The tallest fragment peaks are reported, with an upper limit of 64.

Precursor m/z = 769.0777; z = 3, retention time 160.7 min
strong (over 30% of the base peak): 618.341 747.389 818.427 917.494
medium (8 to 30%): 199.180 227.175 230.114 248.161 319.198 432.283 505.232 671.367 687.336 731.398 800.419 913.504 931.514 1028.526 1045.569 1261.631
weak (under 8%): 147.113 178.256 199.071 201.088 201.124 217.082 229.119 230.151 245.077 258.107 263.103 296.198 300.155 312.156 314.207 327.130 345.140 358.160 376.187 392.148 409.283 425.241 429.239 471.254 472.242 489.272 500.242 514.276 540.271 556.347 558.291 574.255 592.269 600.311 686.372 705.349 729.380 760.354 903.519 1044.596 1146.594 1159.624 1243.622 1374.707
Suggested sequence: ILFDELSLLDTQVAEGELATK
How sure: 99%
Formula: C103H169N23O36 | Theoretical neutral mass: 2304.2101 Da | Bonds covered: 14 of 20 | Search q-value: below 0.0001 | Source protein: peptide-methionine (S)-S-oxide reductase (msra-1, O02089) | Position in protein: 141-161 | Species: Caenorhabditis elegans | Observed mass: 2304.211 Da | Order taken from the database: F3-D4, E5-L6, T11-Q12, V13-A14, G16-E17
Peak labels:
147.113 y1
199.071 int. DT-H2O
199.180 a2
201.088 int. AE
201.124 int. LS
217.082 int. DT
227.175 b2
229.119 int. LD
230.114 int. TQ
230.151 y2-H2O
245.077 int. DE
248.161 y2
258.107 int. AEG
263.103 int. FD
296.198 int. LSL-H2O
300.155 int. VAE
314.207 int. LSL
319.198 y3
327.130 int. DTQ-H2O
345.140 int. DTQ
358.160 int. DEL
376.187 int. LFD
392.148 int. FDE
432.283 y4
471.254 b4-H2O
489.272 b4
505.232 int. LFDE
514.276 y10-H2O^2
600.311 b5-H2O
618.341 y6
729.380 y7-H2O
731.398 b6
747.389 y7
800.419 b7-H2O
818.427 b7
903.519 a8
913.504 b8-H2O
917.494 y9
931.514 b8
1028.526 y10-NH3
1044.596 b9
1146.594 y11
1159.624 b10
1243.622 y12-H2O
1261.631 y12
1374.707 y13

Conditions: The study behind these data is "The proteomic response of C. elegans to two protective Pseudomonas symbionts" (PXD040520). Sample: Caenorhabditis elegans. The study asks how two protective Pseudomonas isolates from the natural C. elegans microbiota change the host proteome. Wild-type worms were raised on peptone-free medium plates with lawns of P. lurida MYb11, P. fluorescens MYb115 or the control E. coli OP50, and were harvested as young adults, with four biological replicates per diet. The sample: material: whole body; genotype: wild type; treatment: Escherichia coli OP50 (control); time: 12 h post L4 (young adult); medium: peptone-free medium plates. The proteins underwent trypsin digestion. The instrument in this experiment was Orbitrap Fusion Lumos; ions were fragmented by HCD.